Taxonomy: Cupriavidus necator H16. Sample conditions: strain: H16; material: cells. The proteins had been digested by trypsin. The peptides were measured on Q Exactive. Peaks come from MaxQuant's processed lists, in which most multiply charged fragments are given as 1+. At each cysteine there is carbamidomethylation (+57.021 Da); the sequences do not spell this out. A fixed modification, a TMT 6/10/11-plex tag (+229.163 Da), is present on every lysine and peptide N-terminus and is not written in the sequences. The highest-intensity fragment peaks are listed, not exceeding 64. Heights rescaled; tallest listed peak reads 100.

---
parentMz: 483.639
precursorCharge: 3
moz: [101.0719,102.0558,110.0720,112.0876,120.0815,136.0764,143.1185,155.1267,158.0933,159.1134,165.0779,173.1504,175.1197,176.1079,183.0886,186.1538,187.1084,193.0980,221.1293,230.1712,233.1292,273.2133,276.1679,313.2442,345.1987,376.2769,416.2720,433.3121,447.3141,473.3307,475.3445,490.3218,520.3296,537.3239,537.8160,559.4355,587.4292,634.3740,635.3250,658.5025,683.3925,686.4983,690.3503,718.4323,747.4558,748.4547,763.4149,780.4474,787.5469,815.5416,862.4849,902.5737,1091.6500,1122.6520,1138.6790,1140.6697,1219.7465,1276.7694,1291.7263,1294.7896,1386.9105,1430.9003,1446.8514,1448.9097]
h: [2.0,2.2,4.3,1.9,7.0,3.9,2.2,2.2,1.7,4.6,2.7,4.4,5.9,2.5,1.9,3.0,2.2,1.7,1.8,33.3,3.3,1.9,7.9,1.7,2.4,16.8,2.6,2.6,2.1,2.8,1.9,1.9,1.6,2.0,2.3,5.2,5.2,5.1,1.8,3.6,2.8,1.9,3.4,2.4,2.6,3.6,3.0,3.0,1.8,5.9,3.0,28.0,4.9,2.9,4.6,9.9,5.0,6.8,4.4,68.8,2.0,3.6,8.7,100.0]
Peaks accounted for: 376.28 -> y1 +K, 490.32 -> y2 +N, 634.37 -> y4 +GS, 763.41 -> y5 +E, 862.48 -> y6 +V, 587.43 -> b1 +K, 686.50 -> b2 +V, 815.54 -> b3 +E, 537.32 -> b6^2 +GSN, 559.44 -> a1, 658.50 -> a2, 787.55 -> a3, 1448.91 -> parent, 102.06 -> immonium E, 230.17 -> intact tag
Sequence: KVEGSNK (more likely than not)